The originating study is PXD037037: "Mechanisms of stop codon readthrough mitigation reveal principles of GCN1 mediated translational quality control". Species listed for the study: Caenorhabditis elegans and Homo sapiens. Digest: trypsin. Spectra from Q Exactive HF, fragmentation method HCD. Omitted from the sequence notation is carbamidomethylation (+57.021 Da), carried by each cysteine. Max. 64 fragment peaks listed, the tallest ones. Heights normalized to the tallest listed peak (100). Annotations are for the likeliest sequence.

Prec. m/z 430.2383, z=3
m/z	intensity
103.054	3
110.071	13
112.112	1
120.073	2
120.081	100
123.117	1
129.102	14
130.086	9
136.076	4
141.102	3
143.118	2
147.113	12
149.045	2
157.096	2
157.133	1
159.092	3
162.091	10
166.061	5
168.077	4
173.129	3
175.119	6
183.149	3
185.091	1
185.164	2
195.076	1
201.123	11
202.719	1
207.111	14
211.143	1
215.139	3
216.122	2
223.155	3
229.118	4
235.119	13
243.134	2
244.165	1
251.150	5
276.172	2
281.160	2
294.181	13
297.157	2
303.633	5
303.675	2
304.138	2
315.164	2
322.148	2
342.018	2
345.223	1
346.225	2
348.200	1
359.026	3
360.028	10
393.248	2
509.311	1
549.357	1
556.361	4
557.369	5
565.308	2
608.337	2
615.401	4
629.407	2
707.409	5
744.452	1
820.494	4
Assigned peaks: 147.113 = y1 +K, 294.181 = y2 +F, 393.248 = y3 +V, 608.337 = y5 +NT, 707.409 = y6 +V, 820.494 = y7 +L, 129.102 = y1-H2O, 130.086 = y1-NH3, 276.172 = y2-H2O, 207.111 = a2, 157.096 = int(SP-CO), 173.129 = int(TV-CO), 185.091 = int(SP), 201.123 = int(TV), 223.155 = int(HL-CO), 235.119 = int(PH), 251.150 = int(HL), 297.157 = int(VNT-H2O), 304.138 = int(SPH-H2O), 315.164 = int(VNT), 322.148 = int(SPH), 348.200 = int(PHL), 110.071 = imm(H), 120.081 = imm(F)
Proposed sequence: FSPHLVNTVFK
Est. probability: 99%
PTMs: none | Chemical formula: C62H93N15O15 | Monoisotopic mass: 1287.6976 Da | Precursor mass error: -3.5 ppm | Bond coverage: 6 of 10 | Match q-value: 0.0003 | Observed mass: 1287.693 Da | Residues whose order the peaks leave open: F1-H4, N7-T8